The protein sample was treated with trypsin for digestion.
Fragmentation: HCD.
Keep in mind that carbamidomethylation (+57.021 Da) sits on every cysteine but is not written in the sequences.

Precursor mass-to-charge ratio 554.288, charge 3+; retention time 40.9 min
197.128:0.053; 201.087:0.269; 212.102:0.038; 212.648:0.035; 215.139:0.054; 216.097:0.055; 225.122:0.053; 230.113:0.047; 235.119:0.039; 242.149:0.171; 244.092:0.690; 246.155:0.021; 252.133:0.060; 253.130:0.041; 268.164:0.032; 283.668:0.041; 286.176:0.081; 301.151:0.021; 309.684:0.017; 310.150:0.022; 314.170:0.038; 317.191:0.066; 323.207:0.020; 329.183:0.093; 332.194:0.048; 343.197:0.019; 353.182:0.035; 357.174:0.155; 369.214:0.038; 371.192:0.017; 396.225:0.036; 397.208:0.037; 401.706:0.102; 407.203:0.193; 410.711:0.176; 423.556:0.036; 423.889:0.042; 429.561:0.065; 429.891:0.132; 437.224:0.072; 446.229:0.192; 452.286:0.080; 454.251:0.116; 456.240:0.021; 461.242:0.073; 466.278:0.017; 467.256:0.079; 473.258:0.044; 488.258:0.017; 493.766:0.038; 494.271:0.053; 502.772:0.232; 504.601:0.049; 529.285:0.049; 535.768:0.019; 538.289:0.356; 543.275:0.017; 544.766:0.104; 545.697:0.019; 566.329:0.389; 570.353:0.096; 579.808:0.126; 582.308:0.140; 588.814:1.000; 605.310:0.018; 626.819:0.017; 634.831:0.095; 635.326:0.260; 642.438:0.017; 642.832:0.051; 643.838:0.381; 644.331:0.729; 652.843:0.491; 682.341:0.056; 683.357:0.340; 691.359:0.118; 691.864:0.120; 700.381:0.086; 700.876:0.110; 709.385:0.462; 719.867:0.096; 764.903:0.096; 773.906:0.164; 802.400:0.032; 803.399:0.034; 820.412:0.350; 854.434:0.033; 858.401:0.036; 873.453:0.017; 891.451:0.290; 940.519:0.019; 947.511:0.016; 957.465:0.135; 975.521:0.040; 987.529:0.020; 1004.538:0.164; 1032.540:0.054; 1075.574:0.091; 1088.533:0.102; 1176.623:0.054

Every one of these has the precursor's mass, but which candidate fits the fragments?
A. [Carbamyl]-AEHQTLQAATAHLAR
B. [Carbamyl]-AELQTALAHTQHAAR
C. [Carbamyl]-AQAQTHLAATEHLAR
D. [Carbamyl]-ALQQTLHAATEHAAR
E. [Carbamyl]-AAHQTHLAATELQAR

Option B. Matches among the b and y ions: 4 for A, 20 for B, 3 for C, 4 for D and 6 for E.

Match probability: 99%
Fragment matches: 588.814 [y11++], 644.331 [y12-NH3++], 244.092 [b2], 652.843 [y12++], 709.385 [y13++], 643.838 [y12-H2O++], 538.289 [y10++], 820.412 [y7], 683.357 [y6], 891.451 [y8], 502.772 [y9++], 446.229 [y8++], 410.711 [y7++], 242.149 [int LQ], 1004.538 [y9], 773.906 [y14++], 357.174 [b3], 582.308 [y5], 579.808 [y11-H2O++], 454.251 [y4], 700.876 [y13-NH3++], 401.706 [y7-H2O++], 764.903 [y14-H2O++], 329.183 [a3], 1075.574 [y10], 700.381 [y13-H2O++], 286.176 [int TAL], 437.224 [y4-NH3], 317.191 [y3], 216.097 [a2], 1176.623 [y11], 529.285 [y10-H2O++], 230.113 [int QT], 473.258 [y13+++], 212.102 [int QT-H2O], 493.766 [y9-H2O++], 353.182 [int ELQ-H2O], 802.400 [y7-H2O], 268.164 [int TAL-H2O], 310.150 [int AHT], 301.151 [int QTA], 246.155 [y2], 343.197 [int LQT], 371.192 [int ELQ]